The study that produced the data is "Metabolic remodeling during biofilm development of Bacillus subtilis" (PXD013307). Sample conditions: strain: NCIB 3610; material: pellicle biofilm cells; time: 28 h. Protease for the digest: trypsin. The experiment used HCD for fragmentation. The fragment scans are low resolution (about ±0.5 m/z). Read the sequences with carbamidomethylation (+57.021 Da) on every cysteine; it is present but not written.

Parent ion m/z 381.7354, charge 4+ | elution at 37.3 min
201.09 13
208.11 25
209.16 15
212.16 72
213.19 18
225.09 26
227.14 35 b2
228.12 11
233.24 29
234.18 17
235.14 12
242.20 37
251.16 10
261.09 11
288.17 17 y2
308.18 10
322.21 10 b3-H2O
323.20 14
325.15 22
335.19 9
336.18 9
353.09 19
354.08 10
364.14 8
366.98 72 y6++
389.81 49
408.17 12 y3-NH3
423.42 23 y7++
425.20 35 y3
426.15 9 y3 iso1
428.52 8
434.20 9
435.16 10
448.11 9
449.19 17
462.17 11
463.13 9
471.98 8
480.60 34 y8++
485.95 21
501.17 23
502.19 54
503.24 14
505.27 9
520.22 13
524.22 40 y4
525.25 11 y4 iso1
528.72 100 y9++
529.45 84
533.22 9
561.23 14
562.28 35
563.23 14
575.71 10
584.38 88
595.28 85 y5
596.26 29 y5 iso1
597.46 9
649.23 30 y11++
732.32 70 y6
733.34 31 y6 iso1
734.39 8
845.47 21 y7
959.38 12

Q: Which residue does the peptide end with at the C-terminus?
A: Arginine [R].

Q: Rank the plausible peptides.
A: LILQPNIHAVHIR, 99%

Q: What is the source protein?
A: tRNA (adenine(22)-N(1))-methyltransferase (trmK, P54471), residues 118 to 130 (not unique: other genes encoding it, 1).